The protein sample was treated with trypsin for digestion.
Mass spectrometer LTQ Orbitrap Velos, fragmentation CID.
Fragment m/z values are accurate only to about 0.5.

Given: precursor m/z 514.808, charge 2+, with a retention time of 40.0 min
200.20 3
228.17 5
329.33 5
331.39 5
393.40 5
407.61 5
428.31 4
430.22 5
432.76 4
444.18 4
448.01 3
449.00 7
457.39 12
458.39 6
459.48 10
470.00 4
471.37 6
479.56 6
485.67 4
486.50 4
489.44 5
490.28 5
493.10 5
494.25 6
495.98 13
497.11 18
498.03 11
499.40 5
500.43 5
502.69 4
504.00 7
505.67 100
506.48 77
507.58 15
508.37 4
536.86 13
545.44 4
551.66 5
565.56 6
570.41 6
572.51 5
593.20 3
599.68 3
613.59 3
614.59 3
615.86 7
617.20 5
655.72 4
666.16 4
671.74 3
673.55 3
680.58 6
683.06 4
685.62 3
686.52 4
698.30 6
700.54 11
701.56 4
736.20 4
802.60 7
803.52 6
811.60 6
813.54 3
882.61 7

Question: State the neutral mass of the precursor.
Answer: It is 1027.601 Da, since (m/z − 1.00728) × 2 gives that value.

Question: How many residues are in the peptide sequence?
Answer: The peptide is 10 residues long.

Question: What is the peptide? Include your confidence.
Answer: {"GGTLQIQLAK": "99%"}

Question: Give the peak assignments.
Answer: y2-18 (200.20); b4 (329.33); y3 (331.39); b5 (457.39); y4 (459.48); parent-18^2+ (505.67); b6 (570.41); y5 (572.51); y6 (700.54); y6 M+1 (701.56); b8 (811.60); y7 (813.54); b9 (882.61)

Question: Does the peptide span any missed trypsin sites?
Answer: Missed sites: 0.

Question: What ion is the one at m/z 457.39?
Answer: The peak at m/z 457.39 comes from b5, that is, the first 5 residues (GGTLQ), charge 1+.